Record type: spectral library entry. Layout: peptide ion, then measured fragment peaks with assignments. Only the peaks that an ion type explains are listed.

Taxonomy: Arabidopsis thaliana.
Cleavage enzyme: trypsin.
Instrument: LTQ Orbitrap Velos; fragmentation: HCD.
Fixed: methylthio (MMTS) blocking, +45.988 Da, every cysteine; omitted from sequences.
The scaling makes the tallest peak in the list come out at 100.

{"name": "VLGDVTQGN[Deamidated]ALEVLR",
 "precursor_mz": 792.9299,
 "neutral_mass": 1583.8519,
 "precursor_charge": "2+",
 "moz": [175.118, 185.165, 213.160, 272.124, 286.140, 287.136, 357.212, 370.248, 385.208, 387.273, 629.395, 700.432, 815.451, 872.481, 1000.536, 1101.589, 1200.660, 1372.707],
 "ab": [24.5, 75.9, 47.2, 17.5, 49.0, 12.4, 14.0, 10.2, 46.7, 15.1, 16.7, 100.0, 24.7, 94.9, 38.0, 98.8, 22.6, 41.3],
 "ann": ["y1", "a2", "b2", "internal GDV", "internal LGD", "internal TQG", "a4", "y3-NH3", "b4", "y3", "y5", "y6", "y7", "y8", "y9", "y10", "y11", "y13"]}
How sure: 0.99

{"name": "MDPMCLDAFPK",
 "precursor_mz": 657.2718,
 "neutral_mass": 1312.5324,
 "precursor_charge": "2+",
 "moz": [104.053, 120.081, 129.102, 130.086, 147.113, 185.092, 201.106, 213.087, 219.080, 226.155, 229.101, 235.094, 244.166, 245.128, 247.075, 253.050, 263.088, 281.045, 300.156, 326.116, 334.140, 344.128, 391.235, 449.153, 462.271, 491.182, 493.124, 509.156, 577.298, 606.209, 677.246, 690.382, 839.380, 970.420, 1067.476],
 "ab": [34.9, 11.8, 10.5, 3.7, 15.7, 6.1, 41.7, 5.5, 18.1, 13.4, 23.9, 4.1, 100.0, 2.1, 15.2, 2.0, 4.6, 4.3, 6.0, 2.3, 4.3, 7.0, 18.0, 17.3, 10.6, 4.6, 2.8, 6.3, 8.4, 15.2, 7.4, 6.9, 17.7, 13.3, 2.9],
 "ann": ["M immonium", "F immonium", "y1-H2O", "y1-NH3", "y1", "internal DP-CO", "internal PM-CO", "internal DP", "a2", "y2-H2O", "internal PM", "internal CL-CO", "y2", "internal FP", "b2", "internal MC-CO", "internal CL", "internal MC", "internal LDA", "b3-H2O", "internal DAF", "b3", "y3", "internal CLDA", "y4", "internal PMCL", "internal DPMC", "internal MCLD", "y5", "internal PMCLD", "internal PMCLDA", "y6", "y7", "y8", "y9"]}
How sure: 0.99

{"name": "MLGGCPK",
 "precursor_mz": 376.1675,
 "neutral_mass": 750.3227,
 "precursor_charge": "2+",
 "moz": [101.107, 104.053, 129.102, 130.086, 143.118, 147.113, 171.113, 217.137, 219.062, 226.155, 228.134, 244.166, 245.132, 247.056, 264.047, 361.099, 393.163, 450.184, 507.206, 620.290],
 "ab": [1.9, 48.3, 14.2, 4.5, 1.9, 18.5, 3.5, 56.2, 2.5, 18.5, 8.9, 100.0, 1.6, 1.7, 3.3, 1.0, 9.5, 4.6, 30.6, 10.3],
 "ann": ["K immonium", "M immonium", "y1-H2O", "y1-NH3", "internal LG-CO", "y1", "internal LG", "a2", "internal CP-CO", "y2-H2O", "internal LGG", "y2", "b2", "internal CP", "internal GGC", "internal GGCP", "y3", "y4", "y5", "y6"]}
How sure: 0.99